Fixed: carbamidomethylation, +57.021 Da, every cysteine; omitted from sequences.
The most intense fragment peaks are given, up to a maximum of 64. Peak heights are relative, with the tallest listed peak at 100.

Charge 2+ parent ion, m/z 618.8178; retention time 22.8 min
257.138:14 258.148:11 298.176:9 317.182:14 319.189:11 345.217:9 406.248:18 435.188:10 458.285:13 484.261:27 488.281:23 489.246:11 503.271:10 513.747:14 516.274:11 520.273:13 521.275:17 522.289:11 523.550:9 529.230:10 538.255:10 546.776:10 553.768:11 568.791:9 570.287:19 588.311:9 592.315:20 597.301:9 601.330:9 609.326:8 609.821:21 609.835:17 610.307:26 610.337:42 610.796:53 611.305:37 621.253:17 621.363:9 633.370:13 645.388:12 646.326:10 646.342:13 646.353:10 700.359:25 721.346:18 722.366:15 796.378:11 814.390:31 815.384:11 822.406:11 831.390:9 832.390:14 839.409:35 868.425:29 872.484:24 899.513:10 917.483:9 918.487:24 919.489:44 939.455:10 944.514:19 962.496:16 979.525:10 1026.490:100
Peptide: PISAFEADMKK
Estimated confidence: very strong
Alternative assignments: none found
Mods: none
Precursor error: -0.8 ppm
Bond coverage: 8 of 10
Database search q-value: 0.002
Measured neutral mass: 1235.621 Da
Stretches of unproven order: M9-K11
Annotation:
406.248  y3 +MKK
521.275  y4 +D
592.315  y5 +A
721.346  y6 +E
868.425  y7 +F
939.455  y8 +A
1026.490  y9 +S
513.747  y9++
570.287  y10++ +I
298.176  b3 +PIS
516.274  b5 +AF
831.390  b8 +EAD
503.271  y4-H2O
609.821  parent-H2O++
610.307  parent-NH3++
435.188  int SAFE

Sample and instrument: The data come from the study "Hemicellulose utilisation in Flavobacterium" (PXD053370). organism=Flavobacterium sp. F52. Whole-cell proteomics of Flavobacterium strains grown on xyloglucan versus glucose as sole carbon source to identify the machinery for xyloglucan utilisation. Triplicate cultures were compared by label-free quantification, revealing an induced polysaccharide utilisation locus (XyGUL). Experimental condition: strain: DSM2064 (UW101); material: whole cells; medium: minimal A medium with xyloglucan. Protease used: trypsin. The instrument in this experiment was Orbitrap Fusion.